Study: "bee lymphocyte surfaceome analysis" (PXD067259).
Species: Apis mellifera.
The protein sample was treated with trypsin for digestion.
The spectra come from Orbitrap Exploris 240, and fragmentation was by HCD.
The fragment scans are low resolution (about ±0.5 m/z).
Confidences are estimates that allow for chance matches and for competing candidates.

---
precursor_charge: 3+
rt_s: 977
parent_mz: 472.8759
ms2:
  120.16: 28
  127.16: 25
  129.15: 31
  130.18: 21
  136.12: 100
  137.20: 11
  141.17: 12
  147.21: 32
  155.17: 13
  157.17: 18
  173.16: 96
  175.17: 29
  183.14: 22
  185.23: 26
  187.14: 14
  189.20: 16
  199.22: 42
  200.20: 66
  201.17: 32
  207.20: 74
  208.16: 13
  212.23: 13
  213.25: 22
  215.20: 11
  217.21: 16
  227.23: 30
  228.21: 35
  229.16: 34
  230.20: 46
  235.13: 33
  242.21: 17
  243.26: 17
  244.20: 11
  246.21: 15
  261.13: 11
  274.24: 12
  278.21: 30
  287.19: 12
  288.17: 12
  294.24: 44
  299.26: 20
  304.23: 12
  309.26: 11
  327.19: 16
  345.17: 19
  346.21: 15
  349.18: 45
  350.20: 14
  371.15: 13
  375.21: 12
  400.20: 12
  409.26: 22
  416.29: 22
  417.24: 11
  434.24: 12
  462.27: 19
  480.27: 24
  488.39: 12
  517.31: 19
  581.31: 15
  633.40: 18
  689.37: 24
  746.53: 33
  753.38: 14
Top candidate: AYNIAMGDTADM(ox)K (confidence 0.99)
Calculated mass: 1415.6061 Da | Precursor error: -0.2 ppm | Share of listed intensity explained: 30% | Backbone bonds with an ion: 9 of 12 | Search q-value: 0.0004 | From protein: Hexamerin 70b (Hex70b, Q6J4Q1) | Residues: 177-189 | Protein's organism: Apis mellifera | Residues the ladder does not order: A1-Y2, A5-M6, G7-D8
Identified fragments:
y1	147.21
y2	294.24
y3	409.26
y4	480.27
y5	581.31
y7	753.38
b2	235.13
b3	349.18
b4	462.27
y1-H2O	129.15
a2	207.20
immonium Y	136.12
b3 M+1	350.20